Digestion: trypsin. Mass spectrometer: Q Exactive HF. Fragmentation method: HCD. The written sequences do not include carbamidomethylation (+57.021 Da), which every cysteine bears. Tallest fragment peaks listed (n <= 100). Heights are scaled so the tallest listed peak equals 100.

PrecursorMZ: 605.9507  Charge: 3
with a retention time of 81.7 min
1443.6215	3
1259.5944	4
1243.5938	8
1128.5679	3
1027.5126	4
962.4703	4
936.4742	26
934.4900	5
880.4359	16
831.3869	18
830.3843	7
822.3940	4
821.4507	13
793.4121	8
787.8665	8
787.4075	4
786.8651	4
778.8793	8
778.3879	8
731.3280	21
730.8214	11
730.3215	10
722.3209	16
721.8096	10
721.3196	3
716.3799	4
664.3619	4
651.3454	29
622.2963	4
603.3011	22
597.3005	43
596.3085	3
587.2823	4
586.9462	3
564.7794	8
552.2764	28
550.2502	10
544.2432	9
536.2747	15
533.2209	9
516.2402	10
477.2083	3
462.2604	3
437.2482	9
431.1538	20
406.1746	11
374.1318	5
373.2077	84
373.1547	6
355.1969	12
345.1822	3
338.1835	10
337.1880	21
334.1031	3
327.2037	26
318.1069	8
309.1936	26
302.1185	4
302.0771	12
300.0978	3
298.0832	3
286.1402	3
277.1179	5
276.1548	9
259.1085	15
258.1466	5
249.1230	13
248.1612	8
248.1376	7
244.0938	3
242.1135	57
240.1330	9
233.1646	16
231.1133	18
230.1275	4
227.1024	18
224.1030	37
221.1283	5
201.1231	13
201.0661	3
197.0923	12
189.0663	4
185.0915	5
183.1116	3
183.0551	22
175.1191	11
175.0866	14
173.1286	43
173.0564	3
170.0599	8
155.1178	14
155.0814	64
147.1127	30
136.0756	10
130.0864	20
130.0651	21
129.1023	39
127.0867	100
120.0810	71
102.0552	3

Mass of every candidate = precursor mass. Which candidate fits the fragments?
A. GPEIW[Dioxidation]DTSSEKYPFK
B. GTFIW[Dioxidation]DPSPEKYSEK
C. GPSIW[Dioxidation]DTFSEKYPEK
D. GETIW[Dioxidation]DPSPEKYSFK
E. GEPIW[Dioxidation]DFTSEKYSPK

Choice C (GPSIW[Dioxidation]DTFSEKYPEK). For the b and y ions, the match counts are 3 for A, 3 for B, 20 for C, 1 for D and 1 for E.

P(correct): 0.90
Peak identities:
147.1127	y1
276.1548	y2
373.2077	y3
536.2747	y4
664.3619	y5
793.4121	y6
880.4359	y7
1027.5126	y8
1128.5679	y9
564.7794	y9++
1243.5938	y10
622.2963	y10++
731.3280	y11++
787.8665	y12++
831.3869	y13++
586.9462	y14+++
155.0814	b2
242.1135	b3
355.1969	b4
1443.6215	b12
722.3209	b12++
129.1023	y1-H2O
130.0864	y1-NH3
258.1466	y2-H2O
778.8793	y12-H2O++
822.3940	y13-H2O++
224.1030	b3-H2O
337.1880	b4-H2O
127.0867	a2
327.2037	a4
173.1286	internal SI-CO
183.1116	internal SI-H2O
185.0915	internal PS
201.1231	internal SI
221.1283	internal TF-CO
227.1024	internal PE
231.1133	internal TF-H2O
249.1230	internal TF
334.1031	internal W[Dioxidation]D
102.0552	Imm-E
120.0810	Imm-F
136.0756	Imm-Y
587.2823	y14+++ M+1